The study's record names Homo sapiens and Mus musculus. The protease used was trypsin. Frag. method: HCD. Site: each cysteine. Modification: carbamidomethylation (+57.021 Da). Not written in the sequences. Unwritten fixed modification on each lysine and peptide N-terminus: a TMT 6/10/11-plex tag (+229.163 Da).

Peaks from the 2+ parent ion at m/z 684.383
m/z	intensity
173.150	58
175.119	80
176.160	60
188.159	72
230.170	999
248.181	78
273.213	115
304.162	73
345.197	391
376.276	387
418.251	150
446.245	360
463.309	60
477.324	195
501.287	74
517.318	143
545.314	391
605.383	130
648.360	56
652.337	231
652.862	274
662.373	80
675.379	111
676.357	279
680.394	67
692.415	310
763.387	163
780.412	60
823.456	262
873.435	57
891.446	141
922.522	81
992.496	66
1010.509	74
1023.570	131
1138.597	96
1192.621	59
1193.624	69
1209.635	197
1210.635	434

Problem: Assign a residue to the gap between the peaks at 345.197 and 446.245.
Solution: Subtraction gives 101.048, which matches the residue mass of threonine (T) (101.048).

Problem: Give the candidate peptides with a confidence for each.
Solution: {"DTVMSQTK": "almost certain"}

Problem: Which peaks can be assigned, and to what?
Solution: intact tag at 230.17; b1 at 345.20; y1 at 376.28; a2 at 418.25; b2 at 446.25; y2 at 477.32; a3 at 517.32; b3 at 545.31; y3 at 605.38; a4 at 648.36; parent-H2O^2 at 675.38; b4 at 676.36; y4 at 692.42; b5 at 763.39; y5 at 823.46; b6-H2O at 873.44; b6 at 891.45; y6 at 922.52; b7 at 992.50; y7 at 1023.57